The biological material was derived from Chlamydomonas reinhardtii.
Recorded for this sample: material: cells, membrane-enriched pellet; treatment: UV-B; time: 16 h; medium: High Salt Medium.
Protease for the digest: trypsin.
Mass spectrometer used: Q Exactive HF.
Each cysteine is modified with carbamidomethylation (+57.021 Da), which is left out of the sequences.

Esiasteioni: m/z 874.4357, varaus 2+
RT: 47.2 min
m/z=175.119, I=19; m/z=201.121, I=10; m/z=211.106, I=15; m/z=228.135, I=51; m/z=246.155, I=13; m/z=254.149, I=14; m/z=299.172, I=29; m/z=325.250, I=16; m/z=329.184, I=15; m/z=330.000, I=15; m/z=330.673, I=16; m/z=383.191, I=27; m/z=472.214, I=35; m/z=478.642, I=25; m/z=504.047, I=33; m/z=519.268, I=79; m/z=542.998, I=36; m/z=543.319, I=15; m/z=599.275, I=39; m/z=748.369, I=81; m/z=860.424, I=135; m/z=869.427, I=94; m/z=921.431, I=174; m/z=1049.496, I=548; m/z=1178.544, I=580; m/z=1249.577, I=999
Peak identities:
* 175.12 = y1
* 519.27 = y4
* 921.43 = y8
* 1049.50 = y10
* 1178.54 = y11
* 1249.58 = y12
* 228.14 = b2
* 299.17 = b3
* 211.11 = b2-NH3
* 329.18 = internal GASL
Peptide call: VQASLAEGASLSDAWSR - 99%
Formula: C74H118N22O27; Intensity explained: 81%; Bonds covered: 8 of 16; Order not shown by the fragments: V1-Q2, S4-L5, G8-A9, S10-D13, A14-S16